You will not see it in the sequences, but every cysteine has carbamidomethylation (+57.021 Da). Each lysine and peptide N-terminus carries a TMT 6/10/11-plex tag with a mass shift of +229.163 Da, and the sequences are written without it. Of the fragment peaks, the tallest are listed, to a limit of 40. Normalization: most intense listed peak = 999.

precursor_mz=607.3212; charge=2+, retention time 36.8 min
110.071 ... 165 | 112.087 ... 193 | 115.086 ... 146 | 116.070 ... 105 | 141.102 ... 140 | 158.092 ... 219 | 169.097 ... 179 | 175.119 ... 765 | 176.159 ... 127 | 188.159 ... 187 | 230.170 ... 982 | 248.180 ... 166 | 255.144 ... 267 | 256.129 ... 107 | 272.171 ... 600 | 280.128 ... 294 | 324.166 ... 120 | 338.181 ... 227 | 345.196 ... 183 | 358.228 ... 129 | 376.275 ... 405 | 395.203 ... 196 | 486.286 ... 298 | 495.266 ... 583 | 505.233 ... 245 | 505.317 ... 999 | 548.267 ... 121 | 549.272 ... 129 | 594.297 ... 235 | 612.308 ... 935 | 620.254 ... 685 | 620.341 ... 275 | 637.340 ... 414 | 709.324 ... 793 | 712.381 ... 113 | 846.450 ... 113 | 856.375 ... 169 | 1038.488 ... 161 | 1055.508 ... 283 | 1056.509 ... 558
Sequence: GAQPEETPR
Posterior probability: 99%
PTMs: only the fixed ones | Elemental formula: C48[13C]4H85N14[15N]O18 | Error: -1.9 ppm | Share of listed intensity explained: 27% | Bonds covered: 5 of 8 | Species: Homo sapiens | Observed mass: 1212.628 Da | Cleavage: one end was not made by the enzyme | Order taken from the database: G1-A2, P4-E5, E6-T7
Marked peaks: 230.170 = tag ion | 175.119 = y1 | 272.171 = y2 | 486.286 = b3 | 255.144 = y2-NH3 | 158.092 = y1-NH3 | 112.087 = imm. R-NH3 | 358.228 = b2 | 712.381 = b5

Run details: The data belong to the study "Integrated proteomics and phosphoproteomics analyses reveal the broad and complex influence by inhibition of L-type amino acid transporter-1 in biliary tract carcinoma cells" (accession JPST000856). The sample was prepared from Homo sapiens. Sample details: strain: KKU-213; material: biliary tract cancer cells; extract: whole proteome. Enzyme used for proteolysis: trypsin. Instrument | Q Exactive.